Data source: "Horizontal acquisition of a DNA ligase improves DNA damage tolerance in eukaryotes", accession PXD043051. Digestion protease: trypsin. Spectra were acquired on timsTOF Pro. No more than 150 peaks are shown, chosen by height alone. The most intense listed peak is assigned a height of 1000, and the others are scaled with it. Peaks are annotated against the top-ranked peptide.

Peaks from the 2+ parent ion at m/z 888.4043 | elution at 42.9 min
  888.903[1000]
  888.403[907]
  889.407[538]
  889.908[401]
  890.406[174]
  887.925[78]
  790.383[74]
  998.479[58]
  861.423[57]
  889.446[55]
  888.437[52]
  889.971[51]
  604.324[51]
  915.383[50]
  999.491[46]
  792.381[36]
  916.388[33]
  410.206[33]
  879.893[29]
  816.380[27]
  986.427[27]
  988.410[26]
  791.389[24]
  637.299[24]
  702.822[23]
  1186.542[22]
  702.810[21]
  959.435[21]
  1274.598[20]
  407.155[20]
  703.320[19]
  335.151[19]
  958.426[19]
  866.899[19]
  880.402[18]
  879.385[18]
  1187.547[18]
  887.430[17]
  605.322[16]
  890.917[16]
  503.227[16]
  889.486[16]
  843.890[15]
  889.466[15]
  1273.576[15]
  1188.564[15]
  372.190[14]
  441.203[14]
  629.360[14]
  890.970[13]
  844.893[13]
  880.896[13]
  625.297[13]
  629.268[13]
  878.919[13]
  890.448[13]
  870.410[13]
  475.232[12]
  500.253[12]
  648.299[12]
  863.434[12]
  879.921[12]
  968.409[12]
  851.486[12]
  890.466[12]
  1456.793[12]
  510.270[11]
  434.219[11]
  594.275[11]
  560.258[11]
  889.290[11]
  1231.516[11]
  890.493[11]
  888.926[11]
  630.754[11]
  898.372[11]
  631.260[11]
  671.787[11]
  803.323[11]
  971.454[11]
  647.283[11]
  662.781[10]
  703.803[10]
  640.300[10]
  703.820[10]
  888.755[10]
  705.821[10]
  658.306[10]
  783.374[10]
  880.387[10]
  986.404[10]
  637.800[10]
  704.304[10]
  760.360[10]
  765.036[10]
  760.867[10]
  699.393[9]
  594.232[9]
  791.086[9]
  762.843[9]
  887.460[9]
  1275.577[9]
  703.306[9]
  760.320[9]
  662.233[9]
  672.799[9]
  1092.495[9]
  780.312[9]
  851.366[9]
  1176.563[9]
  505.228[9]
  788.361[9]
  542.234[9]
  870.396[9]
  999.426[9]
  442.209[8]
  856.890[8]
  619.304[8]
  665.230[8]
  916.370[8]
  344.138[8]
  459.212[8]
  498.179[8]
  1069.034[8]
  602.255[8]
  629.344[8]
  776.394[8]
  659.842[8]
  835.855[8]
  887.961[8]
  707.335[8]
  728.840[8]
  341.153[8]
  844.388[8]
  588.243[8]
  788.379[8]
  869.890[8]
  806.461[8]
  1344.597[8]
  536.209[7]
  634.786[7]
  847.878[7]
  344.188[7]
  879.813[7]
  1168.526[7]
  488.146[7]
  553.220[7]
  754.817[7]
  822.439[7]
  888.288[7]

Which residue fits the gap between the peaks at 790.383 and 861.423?
The gap equals 71.040 and corresponds to alanine (A), which has a residue mass of 71.037.

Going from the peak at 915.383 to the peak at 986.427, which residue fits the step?
Observed difference: 71.044. Matching residue: alanine (A). Residue mass: 71.037.

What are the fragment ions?
335.151	y2
434.219	y3
604.324	y5
790.383	y7
861.423	y8
998.479	y9
1186.542	y11
1273.576	y12
637.299	y12^2+
702.810	y13^2+
816.380	y16^2+
372.190	b5
503.227	b6
647.283	b8
915.383	b10
986.427	b11
671.787	b15^2+
1168.526	y11-18
629.268	b8-18
760.320	b9-18
968.409	b11-18
662.781	b15-18^2+
475.232	a6
958.426	a11
879.385	precursor-18^2+
879.893	precursor-17^2+
888.403	precursor^2+
605.322	y5 isotope
637.800	y12^2+ isotope
703.306	y13^2+ isotope
703.803	y13^2+ 2nd isotope
704.304	y13^2+ 3rd isotope
791.389	y7 isotope
880.387	precursor-17^2+ isotope
880.402	precursor-17^2+ isotope
880.896	precursor-17^2+ 2nd isotope
888.903	precursor^2+ isotope
889.407	precursor^2+ 2nd isotope
916.388	b10 isotope
959.435	a11 isotope
999.491	y9 isotope
1187.547	y11 isotope

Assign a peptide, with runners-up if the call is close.
1. SGGGIMSGMHAGEGLVC[Carbamidomethyl]R	99%

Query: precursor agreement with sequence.
Using the theoretical m/z of 888.4029, one obtains an error of +1.5 ppm.

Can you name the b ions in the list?
b5, b6, b8, b10, b11 and b15.